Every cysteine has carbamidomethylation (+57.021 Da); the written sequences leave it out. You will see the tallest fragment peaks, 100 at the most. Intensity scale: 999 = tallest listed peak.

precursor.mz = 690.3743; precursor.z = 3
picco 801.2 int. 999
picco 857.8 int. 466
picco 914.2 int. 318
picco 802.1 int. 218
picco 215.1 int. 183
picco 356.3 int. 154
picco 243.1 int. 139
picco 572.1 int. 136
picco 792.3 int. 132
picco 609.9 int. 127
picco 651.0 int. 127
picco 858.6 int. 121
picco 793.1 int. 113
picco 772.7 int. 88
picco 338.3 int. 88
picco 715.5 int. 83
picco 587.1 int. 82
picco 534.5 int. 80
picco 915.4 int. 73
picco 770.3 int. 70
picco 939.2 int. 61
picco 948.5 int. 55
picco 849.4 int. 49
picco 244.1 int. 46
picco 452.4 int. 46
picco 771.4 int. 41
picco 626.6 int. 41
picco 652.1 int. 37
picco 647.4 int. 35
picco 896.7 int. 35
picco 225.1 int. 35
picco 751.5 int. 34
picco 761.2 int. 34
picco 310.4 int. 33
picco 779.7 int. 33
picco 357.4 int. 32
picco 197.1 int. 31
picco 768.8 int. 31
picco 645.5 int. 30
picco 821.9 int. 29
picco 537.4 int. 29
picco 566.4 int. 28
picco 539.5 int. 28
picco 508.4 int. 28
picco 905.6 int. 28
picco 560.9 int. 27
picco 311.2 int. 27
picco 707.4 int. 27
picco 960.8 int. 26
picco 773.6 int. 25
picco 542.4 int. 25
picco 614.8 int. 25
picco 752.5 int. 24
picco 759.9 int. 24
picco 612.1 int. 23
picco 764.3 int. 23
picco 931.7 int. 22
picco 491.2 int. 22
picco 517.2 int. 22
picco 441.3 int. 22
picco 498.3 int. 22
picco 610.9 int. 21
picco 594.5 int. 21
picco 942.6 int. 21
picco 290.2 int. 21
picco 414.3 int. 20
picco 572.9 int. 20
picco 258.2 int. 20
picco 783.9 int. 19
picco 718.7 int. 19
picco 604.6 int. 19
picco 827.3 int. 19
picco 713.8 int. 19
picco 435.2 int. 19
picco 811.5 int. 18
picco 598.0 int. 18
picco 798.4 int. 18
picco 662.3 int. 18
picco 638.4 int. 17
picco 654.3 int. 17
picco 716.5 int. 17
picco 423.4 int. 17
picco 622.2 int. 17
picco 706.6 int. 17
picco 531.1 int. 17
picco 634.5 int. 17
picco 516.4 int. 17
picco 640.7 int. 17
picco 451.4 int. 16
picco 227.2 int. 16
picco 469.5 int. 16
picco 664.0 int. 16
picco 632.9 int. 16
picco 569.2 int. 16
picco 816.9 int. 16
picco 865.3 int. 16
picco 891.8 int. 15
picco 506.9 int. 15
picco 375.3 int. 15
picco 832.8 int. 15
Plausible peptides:
#1 ELLIGNEKVSSGHATTTRR	99%
Modifications: none; Calculated monoisotopic mass: 2068.1025 Da; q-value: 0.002; Order not shown by the fragments: E1-L2, S11-R19
Fragment annotation: 801.2: y15 2+, 857.8: y16 2+, 914.2: y17 2+, 215.1: a2, 356.3: b3, 243.1: b2, 572.1: y16 3+, 609.9: y17 3+, 651.0: y12 2+, 772.7: y14 2+, 338.3: b3-H2O, 715.5: y13 2+, 587.1: y11 2+, 534.5: y15 3+, 225.1: b2-H2O, 357.4: b3 iso1, 537.4: y10 2+, 542.4: b10 2+, 414.3: y3-H2O

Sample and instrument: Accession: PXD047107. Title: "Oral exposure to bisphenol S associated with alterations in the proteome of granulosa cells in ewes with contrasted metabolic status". Sample species: Ovis aries. Granulosa cells lysed in SDS buffer; 50 µg protein run on SDS-PAGE, cut into 4 strips, in-gel reduced, alkylated, trypsin digested, C18 cleaned; nanoLC (C18, 90 min gradient) on LTQ Orbitrap Velos Pro, positive DDA top-20 CID. The protease used was trypsin. Which instrument? LTQ Orbitrap Velos. Expect fragment mass errors of up to 0.5 m/z.